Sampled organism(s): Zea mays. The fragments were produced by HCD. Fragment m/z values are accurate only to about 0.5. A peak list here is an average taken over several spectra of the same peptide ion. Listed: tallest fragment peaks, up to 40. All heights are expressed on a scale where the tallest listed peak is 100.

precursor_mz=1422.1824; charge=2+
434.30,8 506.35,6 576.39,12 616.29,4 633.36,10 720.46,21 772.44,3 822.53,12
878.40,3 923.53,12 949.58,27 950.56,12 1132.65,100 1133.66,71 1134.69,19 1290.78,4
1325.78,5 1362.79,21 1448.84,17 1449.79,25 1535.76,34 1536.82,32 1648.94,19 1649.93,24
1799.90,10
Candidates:
1) LSDM(+15.99)IGSSSDSVLSSGTAPITTSGAATSAR 90%
Molecular formula: C114H195N33O49S
Calculated mass: 2842.3502 Da
Intensity explained: 64%
Bonds covered: 5 of 29
Stretches of unproven order: L1-V12, S15-A18, P19-A26, T27-R30
Peak annotations:
mz,ion
1132.65,y12
1133.66,y12 iso1
1535.76,y17
1536.82,y17 iso1
720.46,y8 or b7
1648.94,y18
1448.84,y16
576.39,y6 or b5
633.36,y7 or b6
434.30,y4
1290.78,b13-H2O